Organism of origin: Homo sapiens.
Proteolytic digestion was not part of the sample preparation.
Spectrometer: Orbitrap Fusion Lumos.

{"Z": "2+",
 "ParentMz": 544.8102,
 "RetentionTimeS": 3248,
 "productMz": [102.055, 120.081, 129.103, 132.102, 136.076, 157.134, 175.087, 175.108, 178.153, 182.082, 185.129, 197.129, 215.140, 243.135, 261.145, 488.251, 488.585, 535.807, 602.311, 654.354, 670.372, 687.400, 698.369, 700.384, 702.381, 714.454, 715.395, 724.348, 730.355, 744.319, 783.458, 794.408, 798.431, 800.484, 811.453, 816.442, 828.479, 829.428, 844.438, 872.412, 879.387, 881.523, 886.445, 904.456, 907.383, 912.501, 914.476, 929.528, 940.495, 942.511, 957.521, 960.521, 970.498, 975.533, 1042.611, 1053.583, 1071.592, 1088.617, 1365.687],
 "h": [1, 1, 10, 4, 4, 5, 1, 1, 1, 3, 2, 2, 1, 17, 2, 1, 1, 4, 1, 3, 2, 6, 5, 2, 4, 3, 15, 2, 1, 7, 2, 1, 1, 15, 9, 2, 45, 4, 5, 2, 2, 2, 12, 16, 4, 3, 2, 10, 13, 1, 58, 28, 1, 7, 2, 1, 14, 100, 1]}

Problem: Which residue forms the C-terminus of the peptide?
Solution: That is leucine or isoleucine (L/I).

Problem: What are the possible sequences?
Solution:
1. KMDRALLEL (firm)

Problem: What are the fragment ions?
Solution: immonium E 102.06 | y1 132.10 | int. AL-CO 157.13 | int. AL 185.13 | y2-H2O 243.14 | y2 261.15 | prec-H2O 2+ 535.81 | b5 602.31 | a6 687.40 | b6-NH3 698.37 | y6 714.45 | b6 715.40 | a7 800.48 | b7-NH3 811.45 | b7 828.48 | a8 929.53 | b8-NH3 940.50 | y8-H2O 942.51 | b8 957.52 | y8 960.52 | prec 1088.62